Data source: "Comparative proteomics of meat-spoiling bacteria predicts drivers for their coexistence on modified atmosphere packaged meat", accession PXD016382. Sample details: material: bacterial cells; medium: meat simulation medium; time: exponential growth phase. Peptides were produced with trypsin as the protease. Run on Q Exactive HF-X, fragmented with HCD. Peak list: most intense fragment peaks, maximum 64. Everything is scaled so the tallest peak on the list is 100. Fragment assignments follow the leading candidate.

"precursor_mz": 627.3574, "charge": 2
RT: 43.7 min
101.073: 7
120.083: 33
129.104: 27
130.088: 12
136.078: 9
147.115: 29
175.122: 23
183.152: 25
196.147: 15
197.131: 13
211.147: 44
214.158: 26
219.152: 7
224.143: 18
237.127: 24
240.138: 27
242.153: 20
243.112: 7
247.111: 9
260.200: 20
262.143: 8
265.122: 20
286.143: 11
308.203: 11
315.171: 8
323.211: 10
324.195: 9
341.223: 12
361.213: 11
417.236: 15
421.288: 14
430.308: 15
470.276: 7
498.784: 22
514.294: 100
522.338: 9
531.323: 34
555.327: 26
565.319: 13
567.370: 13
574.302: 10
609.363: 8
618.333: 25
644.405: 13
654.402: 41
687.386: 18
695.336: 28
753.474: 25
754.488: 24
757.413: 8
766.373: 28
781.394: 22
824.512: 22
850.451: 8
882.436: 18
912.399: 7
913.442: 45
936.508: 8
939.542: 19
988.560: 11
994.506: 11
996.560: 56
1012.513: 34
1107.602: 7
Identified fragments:
- 147.115: y1 +K
- 260.200: y2 +L
- 430.308: y4 +GI
- 567.370: y5 +H
- 654.402: y6 +S
- 753.474: y7 +V
- 824.512: y8 +A
- 939.542: y9 +D
- 470.276: y9++
- 996.560: y10 +G
- 498.784: y10++
- 555.327: y11++ +L
- 315.171: b4
- 994.506: b11
- 1107.602: b12 +L
- 129.104: y1-H2O
- 130.088: y1-NH3
- 240.138: b3-H2O
- 286.143: internal-LGD
First choice: GSLGDAVSHGILK - very strong
PTMs: none
Molecular formula: C54H92N16O18
Monoisotopic mass: 1252.6776 Da
Bonds covered: 10 of 12
Measured neutral mass: 1252.700 Da
Probable co-eluting peptide: QLVFAGYYHR, 2+, precursor 627.33. Ions: y1 175.122, b2 242.153, b3 341.223, y5 695.336, y6 766.373, y7 913.442, y8 1012.513